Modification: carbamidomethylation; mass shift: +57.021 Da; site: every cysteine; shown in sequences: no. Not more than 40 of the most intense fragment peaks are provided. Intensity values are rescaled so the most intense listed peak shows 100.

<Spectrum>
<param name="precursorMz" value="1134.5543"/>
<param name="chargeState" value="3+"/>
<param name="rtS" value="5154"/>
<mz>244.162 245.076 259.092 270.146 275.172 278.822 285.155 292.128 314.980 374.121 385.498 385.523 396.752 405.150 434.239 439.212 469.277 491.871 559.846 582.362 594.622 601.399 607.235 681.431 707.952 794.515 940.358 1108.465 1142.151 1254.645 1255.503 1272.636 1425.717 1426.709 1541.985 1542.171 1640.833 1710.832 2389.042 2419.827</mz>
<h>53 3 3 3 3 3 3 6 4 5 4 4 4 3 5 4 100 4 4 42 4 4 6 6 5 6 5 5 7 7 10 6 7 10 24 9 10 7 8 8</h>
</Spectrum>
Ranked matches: {"YQADEGEFSVEPIIIDGIDEEEEIVIPQPK": "90%"}
Modified residues: none; Chemical formula: C152H233N33O55; Share of listed intensity explained: 66%; Bond coverage: 11 of 29; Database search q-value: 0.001; Residues the ladder does not order: Y1-Q2, A3-E5, G6-F8, S9-E11, P12-I15, D16-I18, D19-E23, P27-Q28, P29-K30
Labelled peaks: 244.162 = y2+; 245.076 = DE internal; 259.092 = EE internal; 292.128 = b2+; 374.121 = DEE internal; 469.277 = y4+; 582.362 = y5+; 607.235 = b5+; 681.431 = y6+; 794.515 = y7+; 940.358 = b8+; 1108.465 = b10-H2O+; 1255.503 = b11+; 1425.717 = y12+; 1426.709 = y12+ M+1; 1710.832 = y15+

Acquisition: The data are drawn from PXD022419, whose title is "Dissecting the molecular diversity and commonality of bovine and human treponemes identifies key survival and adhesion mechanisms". Digest: trypsin. Measurements were performed with Q Exactive as the instrument.